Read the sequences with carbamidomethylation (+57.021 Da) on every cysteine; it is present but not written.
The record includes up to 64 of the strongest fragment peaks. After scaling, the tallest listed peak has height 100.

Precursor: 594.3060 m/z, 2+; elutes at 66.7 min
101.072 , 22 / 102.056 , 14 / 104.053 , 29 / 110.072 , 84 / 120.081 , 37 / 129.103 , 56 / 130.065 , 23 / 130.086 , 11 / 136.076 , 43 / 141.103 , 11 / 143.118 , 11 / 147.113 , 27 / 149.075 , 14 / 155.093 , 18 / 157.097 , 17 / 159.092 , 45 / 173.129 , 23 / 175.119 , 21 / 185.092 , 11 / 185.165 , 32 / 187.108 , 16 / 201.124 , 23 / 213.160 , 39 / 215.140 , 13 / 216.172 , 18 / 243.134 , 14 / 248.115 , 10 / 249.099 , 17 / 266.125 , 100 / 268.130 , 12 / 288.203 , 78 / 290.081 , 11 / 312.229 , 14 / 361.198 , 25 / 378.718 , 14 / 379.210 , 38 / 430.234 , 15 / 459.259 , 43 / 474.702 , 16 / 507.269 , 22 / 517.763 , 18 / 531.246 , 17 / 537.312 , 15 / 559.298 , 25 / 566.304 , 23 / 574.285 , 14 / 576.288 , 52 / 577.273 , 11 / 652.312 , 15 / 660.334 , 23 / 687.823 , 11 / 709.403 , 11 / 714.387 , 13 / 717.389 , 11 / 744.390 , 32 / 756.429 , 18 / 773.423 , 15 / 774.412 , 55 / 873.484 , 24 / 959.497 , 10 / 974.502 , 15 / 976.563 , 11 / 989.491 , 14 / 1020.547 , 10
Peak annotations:
101.072: Q immonium
102.056: E immonium
129.103: y1-H2O
130.086: y1-NH3
147.113: y1
159.092: W immonium
201.124: a2
660.334: y6
773.423: y7
959.497: y8
What it could be:
1. LDWLEQQGAK	90%
PTMs: none
Formula: C53H82N14O17
Explained intensity: 16%
Backbone bonds with an ion: 4 of 9
From protein: E3 ubiquitin-protein ligase TRIM31 (Trim31, Q8R0K2)
Position in protein: 202-211
Measured neutral mass: 1186.597 Da
Residues whose order the peaks leave open: L1-D2, E5-A9

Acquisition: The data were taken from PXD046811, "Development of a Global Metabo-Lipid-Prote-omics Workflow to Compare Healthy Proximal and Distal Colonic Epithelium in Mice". The sample originates from Mus musculus. Conditions of this sample: genotype: wild type; health: healthy. The peptides result from digestion with trypsin. Data were collected with HCD fragmentation on Q Exactive HF-X.